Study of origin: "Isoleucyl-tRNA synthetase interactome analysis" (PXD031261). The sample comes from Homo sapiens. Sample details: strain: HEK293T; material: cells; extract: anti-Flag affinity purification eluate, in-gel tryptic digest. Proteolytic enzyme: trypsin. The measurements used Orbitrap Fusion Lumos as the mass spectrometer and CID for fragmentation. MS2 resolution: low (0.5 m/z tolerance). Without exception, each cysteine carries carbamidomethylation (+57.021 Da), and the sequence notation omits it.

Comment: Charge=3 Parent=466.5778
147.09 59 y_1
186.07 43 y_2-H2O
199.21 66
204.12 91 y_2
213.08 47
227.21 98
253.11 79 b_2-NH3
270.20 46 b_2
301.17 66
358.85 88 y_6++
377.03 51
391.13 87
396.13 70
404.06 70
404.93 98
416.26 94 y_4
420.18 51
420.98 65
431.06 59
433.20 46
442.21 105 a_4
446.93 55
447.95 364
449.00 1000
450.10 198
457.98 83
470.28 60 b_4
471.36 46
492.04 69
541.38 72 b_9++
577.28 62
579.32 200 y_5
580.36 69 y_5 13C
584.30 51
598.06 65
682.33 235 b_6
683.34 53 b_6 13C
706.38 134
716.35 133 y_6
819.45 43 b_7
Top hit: LRAEPDHM(diox)VLGK
Estimated probability: 0.90
Modifications: dioxidation on M8
Precursor error: -1.2 ppm
Explained intensity: 33%
From protein: Isoleucine--tRNA ligase, cytoplasmic (IARS1, P41252)
Location: 892-903